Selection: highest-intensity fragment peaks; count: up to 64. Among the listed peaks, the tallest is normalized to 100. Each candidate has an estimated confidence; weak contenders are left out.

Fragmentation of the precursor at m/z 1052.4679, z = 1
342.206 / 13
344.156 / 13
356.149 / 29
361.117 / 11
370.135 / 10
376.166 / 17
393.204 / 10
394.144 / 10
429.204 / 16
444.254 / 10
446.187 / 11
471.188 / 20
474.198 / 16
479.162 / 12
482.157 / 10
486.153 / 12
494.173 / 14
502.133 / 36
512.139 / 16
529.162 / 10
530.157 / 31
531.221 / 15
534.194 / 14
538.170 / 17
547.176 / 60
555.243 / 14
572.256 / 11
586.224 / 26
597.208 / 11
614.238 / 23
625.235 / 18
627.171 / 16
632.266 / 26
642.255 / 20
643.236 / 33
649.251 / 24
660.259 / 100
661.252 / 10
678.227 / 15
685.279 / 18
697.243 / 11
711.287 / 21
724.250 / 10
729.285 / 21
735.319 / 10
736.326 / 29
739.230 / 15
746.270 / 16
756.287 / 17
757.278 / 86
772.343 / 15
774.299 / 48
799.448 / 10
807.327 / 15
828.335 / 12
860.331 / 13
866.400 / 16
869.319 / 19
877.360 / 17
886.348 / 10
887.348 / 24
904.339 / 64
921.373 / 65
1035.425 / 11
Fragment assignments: 393.204 (y3), 866.400 (y7), 547.176 (b5), 660.259 (b6), 774.299 (b7), 921.373 (b8), 529.162 (b5-H2O), 530.157 (b5-NH3), 642.255 (b6-H2O), 643.236 (b6-NH3), 756.287 (b7-H2O), 757.278 (b7-NH3), 904.339 (b8-NH3), 632.266 (a6), 1035.425 (precursor-NH3), 361.117 (int. NMD), 474.198 (int. NMDL), 661.252 (b6 isotope)
Top candidate: GENMDLNFL
Confidence in the match: high, 99%
Mods: none; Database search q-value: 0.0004; Protein's organism: Homo sapiens; Measured neutral mass: 1051.461 Da

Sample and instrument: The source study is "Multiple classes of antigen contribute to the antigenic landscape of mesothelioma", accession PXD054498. Sample organism: Homo sapiens. Experimental condition: material: pleural effusion cells; clinical group: epithelioid malignant pleural mesothelioma; extract: HLA class I peptides (W6/32 immunoprecipitation). The peptides were measured without protease digestion. The mass spectrometer was Bruker Daltonics timsTOF series.